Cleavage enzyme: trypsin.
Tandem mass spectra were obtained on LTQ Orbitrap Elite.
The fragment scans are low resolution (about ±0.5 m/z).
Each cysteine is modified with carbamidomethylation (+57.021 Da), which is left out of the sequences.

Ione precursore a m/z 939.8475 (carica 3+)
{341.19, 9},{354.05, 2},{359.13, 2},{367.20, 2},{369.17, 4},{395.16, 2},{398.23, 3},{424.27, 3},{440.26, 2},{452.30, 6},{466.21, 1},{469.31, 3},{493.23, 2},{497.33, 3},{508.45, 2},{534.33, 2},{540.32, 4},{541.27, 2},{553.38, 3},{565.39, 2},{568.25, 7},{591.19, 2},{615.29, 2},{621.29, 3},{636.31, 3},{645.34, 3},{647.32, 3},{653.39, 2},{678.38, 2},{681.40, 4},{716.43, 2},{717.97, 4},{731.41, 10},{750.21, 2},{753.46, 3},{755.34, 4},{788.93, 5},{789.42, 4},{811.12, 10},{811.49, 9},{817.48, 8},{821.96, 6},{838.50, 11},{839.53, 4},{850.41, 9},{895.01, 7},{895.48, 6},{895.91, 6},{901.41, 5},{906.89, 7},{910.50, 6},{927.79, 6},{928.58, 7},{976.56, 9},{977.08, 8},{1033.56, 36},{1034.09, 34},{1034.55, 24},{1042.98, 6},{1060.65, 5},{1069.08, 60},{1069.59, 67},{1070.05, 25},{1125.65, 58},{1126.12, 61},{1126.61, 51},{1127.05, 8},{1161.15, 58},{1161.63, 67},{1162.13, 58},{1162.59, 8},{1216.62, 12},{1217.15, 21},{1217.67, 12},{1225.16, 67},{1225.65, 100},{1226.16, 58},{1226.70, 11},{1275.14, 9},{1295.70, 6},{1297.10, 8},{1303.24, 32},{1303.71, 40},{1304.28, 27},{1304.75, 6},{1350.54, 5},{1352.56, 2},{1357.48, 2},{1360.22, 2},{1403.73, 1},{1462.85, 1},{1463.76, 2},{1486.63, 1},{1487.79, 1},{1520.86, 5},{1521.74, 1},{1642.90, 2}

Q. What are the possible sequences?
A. VLGVQALANYIVDEVQDVYRLQGVR
Confidence in the match: 99%

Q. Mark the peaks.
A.
y12²⁺ 731.41
y13²⁺ 788.93
y15²⁺ 895.01
y16²⁺ 976.56
y17²⁺ 1033.56
y18²⁺ 1069.08
y19²⁺ 1125.65
y20²⁺ 1161.15
y21²⁺ 1225.16
y21³⁺ 817.48
y22²⁺ 1275.14
y22³⁺ 850.41
y23²⁺ 1303.24
b4 369.17
b5 497.33
b6 568.25
b7 681.40
b12²⁺ 621.29
a5 469.31
a6 540.32
a4 or b7²⁺ 341.19
y21-H2O³⁺ or y21-NH3³⁺ 811.49
y14²⁺ or a9 838.50